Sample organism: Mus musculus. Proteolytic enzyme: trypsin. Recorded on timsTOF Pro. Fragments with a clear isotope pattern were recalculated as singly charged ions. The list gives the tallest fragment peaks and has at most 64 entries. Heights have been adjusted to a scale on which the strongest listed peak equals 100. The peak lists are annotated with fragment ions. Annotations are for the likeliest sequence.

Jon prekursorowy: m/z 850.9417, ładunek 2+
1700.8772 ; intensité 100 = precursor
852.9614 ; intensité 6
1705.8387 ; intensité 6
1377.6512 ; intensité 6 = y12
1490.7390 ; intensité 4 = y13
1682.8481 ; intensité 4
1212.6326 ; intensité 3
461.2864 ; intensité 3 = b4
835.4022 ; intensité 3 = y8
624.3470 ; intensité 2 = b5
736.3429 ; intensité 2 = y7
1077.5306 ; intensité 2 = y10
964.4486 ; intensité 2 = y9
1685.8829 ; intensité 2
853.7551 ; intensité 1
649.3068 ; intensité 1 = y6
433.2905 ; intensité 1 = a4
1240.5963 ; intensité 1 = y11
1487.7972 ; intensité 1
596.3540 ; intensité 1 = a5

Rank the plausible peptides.
PLLHYLEVSGC[Carbamidomethyl]GSLR
Estimated confidence: 99%
Runners-up: none found